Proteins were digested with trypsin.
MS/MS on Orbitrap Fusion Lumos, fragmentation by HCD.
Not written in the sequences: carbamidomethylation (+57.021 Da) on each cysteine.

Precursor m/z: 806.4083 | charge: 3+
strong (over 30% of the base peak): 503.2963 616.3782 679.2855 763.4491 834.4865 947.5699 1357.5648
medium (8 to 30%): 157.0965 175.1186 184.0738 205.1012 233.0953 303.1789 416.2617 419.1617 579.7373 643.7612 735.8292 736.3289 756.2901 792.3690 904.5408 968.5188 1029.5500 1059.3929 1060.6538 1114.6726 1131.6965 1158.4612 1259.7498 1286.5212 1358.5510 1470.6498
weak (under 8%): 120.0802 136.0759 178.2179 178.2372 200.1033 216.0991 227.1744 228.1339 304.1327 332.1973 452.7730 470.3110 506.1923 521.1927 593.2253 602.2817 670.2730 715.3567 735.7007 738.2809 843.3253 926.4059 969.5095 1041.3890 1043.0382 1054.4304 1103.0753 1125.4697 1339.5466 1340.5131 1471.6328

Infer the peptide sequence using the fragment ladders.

The precursor ion (m/z 806.4083, charge 3+) has a neutral mass of 2416.203 Da.

y ladder, starting at 19.018 for water plus a proton, read from the C-terminus:
y1 175.1186: +156.1008 = R
y2 303.1789: +128.0603 = Q
y3 416.2617: +113.0828 = L/I
y4 503.2963: +87.0346 = S
y5 616.3782: +113.0819 = L/I
y6 763.4491: +147.0709 = F
y7 834.4865: +71.0374 = A
y8 947.5699: +113.0834 = L/I
y9 1060.6538: +113.0839 = L/I
y10 1131.6965: +71.0427 = A
y11 1259.7498: +128.0533 = Q
Remaining mass between the last y ion and MH+: 1157.46 = an unread stretch

We read the b series from the N-terminus, starting from a proton (1.007):
b2 233.0953: +232.0880 = possibly M + T
b3 304.1327: +71.0374 = A
b4 419.1617: +115.0290 = D
b5 506.1923: +87.0306 = S
b6 593.2253: +87.0330 = S
b7 756.2901: +163.0648 = Y
b8 843.3253: +87.0352 = S
b10 1059.3929: +216.0676 = possibly D + T, or E + S
b11 1158.4612: +99.0683 = V
b12 1286.5212: +128.0600 = Q
b13 1357.5648: +71.0436 = A
b14 1470.6498: +113.0850 = L/I

Putting the steps together: [232.0880 Da]ADSSYS[216.0676 Da]VQALLAFLSLQR. This is not a full sequence. Each L may be isoleucine.

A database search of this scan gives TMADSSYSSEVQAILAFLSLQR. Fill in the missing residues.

232.0880 Da is TM, whose residues add up to 232.088.
216.0676 Da is SE, whose residues add up to 216.075.
Its calculated mass is 2416.194 Da, and the precursor gives 2416.203.

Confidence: 0.99
Identified fragments:
120.0802	F immonium
136.0759	Y immonium
175.1186	y1
200.1033	internal QA
205.1012	a2
227.1744	internal IL
228.1339	internal VQ
233.0953	b2
303.1789	y2
304.1327	b3
332.1973	internal LAF
416.2617	y3
419.1617	b4
503.2963	y4
506.1923	b5
593.2253	b6
616.3782	y5
738.2809	b7-H2O
756.2901	b7
763.4491	y6
834.4865	y7
843.3253	b8
947.5699	y8
1041.3890	b10-H2O
1059.3929	b10
1060.6538	y9
1114.6726	y10-NH3
1131.6965	y10
1158.4612	b11
1259.7498	y11
1286.5212	b12
1339.5466	b13-H2O
1357.5648	b13
1470.6498	b14